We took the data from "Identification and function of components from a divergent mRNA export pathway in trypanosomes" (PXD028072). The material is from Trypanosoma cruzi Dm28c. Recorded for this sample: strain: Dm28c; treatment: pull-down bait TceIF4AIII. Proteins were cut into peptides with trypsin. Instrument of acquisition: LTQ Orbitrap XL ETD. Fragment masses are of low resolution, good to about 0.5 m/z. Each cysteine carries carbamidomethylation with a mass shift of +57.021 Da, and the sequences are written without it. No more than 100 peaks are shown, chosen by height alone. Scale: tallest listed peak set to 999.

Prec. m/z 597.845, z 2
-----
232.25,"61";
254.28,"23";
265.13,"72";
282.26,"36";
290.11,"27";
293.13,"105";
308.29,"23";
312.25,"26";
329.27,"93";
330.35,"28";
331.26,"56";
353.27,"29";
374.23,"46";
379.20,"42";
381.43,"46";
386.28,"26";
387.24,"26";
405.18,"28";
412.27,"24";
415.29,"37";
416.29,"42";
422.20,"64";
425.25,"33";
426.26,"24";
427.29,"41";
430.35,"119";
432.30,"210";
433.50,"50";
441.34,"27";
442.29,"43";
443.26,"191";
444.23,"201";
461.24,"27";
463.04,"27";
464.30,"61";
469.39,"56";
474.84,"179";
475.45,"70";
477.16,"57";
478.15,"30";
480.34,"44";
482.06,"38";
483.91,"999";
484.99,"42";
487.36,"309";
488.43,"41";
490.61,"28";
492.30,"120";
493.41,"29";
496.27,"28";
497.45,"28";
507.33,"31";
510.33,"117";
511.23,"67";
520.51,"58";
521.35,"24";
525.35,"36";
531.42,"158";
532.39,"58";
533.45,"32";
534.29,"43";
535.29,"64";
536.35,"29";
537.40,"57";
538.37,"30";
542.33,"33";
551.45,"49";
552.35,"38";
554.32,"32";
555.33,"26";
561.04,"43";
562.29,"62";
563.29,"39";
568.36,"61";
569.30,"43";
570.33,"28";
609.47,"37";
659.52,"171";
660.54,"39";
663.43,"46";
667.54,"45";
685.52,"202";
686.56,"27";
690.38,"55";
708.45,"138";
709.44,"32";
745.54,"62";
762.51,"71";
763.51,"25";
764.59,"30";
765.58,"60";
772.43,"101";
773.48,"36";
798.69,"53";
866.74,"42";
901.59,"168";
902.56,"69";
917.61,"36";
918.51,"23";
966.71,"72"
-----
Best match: EVPAIVVGTPGR
Posterior probability: 99%
Monoisotopic mass: 1193.6768 Da | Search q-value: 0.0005 | From protein: RNA helicase (TCDM_04204, V5B1V6) | Residues: 160-171 | Species: Trypanosoma cruzi | Observed mass: 1193.675 Da
Identified fragments: y2 232.25, y3 329.27, y4 430.35, y5 487.36, y7 685.52, y10 966.71, y10(2+) 483.91, b5 510.33, b6 609.47, b7 708.45, b8 765.58, y3-NH3 312.25, y5-H2O 469.39, y6-H2O 568.36, y10-H2O(2+) 474.84, b3-H2O 308.29, b5-H2O 492.30, y5 isotope 488.43, b5-H2O isotope 493.41, y7 isotope 686.56, b7 isotope 709.44